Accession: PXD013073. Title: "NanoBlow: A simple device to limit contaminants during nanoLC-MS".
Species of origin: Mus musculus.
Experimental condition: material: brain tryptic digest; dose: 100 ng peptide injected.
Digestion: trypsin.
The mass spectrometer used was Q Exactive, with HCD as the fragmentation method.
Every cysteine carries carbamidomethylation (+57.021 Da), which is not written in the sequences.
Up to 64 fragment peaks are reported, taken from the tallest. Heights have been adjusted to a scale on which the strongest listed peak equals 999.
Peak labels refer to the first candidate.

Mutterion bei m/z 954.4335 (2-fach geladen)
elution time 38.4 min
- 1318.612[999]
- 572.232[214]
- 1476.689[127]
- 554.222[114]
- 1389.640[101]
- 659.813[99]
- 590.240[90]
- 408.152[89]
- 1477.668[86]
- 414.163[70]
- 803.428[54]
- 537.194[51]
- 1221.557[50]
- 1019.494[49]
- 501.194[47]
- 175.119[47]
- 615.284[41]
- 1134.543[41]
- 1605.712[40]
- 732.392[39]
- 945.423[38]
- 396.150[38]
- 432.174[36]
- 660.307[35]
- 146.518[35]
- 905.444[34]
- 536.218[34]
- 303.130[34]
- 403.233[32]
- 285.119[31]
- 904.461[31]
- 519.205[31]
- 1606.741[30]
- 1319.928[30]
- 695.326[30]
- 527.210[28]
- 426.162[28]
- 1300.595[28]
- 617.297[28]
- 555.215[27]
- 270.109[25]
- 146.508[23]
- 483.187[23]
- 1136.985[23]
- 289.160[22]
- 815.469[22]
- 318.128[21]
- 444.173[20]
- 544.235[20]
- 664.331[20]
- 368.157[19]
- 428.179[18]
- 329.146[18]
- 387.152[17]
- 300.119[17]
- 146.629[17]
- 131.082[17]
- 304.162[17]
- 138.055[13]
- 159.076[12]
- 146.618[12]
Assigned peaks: 175.12 y1 +R, 304.16 y2 +E, 403.23 y3 +V, 732.39 y6 +SLE, 803.43 y7 +A, 1019.49 y9 +TD, 1134.54 y10 +D, 1221.56 y11 +S, 1318.61 y12 +P, 659.81 y12^2, 1389.64 y13 +A, 695.33 y13^2, 1476.69 y14 +S, 1605.71 y15 +E, 303.13 b4, 432.17 b5 +E, 519.21 b6 +S, 590.24 b7 +A, 1300.60 y12-H2O, 285.12 b4-H2O, 414.16 b5-H2O, 501.19 b6-H2O, 572.23 b7-H2O, 945.42 p-H2O^2, 131.08 int GT-CO, 159.08 int GT, 300.12 int PSD, 318.13 int TES
Sequence: GSGTESAPSDTDASLEVER
Probability: 0.99
Other possibilities: n/a
PTMs: none | Monoisotopic mass: 1906.8392 Da | Precursor mass error: +6.9 ppm | From protein: Tectonin beta-propeller repeat-containing protein 1 (Tecpr1, Q80VP0) | Protein positions: 405-423 | Observed mass: 1906.852 Da | Residues whose order the peaks leave open: G1-T4, T11-D12, S14-E16